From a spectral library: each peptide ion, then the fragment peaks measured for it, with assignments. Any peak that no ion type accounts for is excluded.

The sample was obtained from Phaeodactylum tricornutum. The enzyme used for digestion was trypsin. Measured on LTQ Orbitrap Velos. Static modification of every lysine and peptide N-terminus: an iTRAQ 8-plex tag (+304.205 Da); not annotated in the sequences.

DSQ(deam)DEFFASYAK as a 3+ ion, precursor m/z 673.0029
102.055 105 [imm. E]
136.075 561 [imm. Y]
245.075 73 [internal Q(deam)D]
305.209 79 [whole tag]
420.235 168 [b1]
451.313 555 [y1]
522.351 624 [y2]
636.310 107 [b3]
685.414 169 [y3]
751.336 417 [b4]
772.446 236 [y4]
843.476 137 [y5]
852.381 68 [a5]
880.376 1000 [b5]
999.447 165 [a6]
1027.446 856 [b6]
1174.508 97 [b7]
1314.570 172 [b9-H2O]
Assignment confidence: 0.98

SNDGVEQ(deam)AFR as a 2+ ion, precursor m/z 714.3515
102.054 126 [imm. E]
112.086 136 [imm. R-NH3]
158.092 279 [y1-NH3]
175.118 1000 [y1]
305.160 198 [y2-NH3]
392.241 128 [b1]
393.223 232 [y3]
522.265 242 [y4]
621.306 105 [b3]
651.300 96 [y5]
678.331 200 [b4]
807.397 642 [y7]
906.443 106 [b6]
1036.476 146 [y9]
Assignment confidence: 0.99